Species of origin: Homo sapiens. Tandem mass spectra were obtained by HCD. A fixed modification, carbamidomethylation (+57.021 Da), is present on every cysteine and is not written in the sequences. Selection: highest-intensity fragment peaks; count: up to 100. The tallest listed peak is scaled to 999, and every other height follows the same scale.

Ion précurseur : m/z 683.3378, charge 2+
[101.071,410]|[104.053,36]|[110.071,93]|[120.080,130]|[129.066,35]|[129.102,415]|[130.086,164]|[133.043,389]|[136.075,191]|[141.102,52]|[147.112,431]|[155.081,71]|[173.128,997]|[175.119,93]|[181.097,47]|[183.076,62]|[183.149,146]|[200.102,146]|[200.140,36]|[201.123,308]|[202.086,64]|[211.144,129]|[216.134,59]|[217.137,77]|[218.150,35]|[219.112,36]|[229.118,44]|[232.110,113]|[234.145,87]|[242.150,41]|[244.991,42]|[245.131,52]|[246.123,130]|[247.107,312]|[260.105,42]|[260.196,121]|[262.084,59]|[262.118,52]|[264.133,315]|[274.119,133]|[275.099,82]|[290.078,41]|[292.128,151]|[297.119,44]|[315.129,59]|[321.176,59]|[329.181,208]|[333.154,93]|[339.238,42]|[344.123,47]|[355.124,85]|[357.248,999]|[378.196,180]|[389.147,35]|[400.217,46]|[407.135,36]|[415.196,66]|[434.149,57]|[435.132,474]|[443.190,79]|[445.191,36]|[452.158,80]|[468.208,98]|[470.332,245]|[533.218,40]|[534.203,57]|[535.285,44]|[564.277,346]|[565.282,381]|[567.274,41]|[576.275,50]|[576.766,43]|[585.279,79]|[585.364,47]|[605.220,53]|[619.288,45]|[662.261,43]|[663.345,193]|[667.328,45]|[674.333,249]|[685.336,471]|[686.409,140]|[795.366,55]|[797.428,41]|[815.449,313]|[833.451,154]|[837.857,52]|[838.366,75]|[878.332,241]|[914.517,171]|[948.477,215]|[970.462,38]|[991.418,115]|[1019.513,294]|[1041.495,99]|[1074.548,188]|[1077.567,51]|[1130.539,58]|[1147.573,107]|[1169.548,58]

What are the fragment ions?
| m/z | ion |
|---|---|
| 147.112 | y1 |
| 260.196 | y2 |
| 357.248 | y3 |
| 470.332 | y4 |
| 585.364 | y5 |
| 686.409 | y6 |
| 815.449 | y7 |
| 914.517 | y8 |
| 1074.548 | y9 |
| 292.128 | b2 |
| 452.158 | b3 |
| 129.102 | y1-H2O |
| 130.086 | y1-NH3 |
| 339.238 | y3-H2O |
| 274.119 | b2-H2O |
| 275.099 | b2-NH3 |
| 434.149 | b3-H2O |
| 435.132 | b3-NH3 |
| 533.218 | b4-H2O |
| 534.203 | b4-NH3 |
| 662.261 | b5-H2O |
| 878.332 | b7-H2O |
| 991.418 | b8-H2O |
| 101.071 | a1 |
| 264.133 | a2 |
| 674.333 | precursor-H2O++ |
| 389.147 | internal CVE |
| 445.191 | internal VETD |
| 133.043 | imm C(cam) |
| 136.075 | imm Y |

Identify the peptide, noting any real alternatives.
QYCVETDIPLK (99%)

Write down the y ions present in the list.
y1, y2, y3, y4, y5, y6, y7, y8 and y9.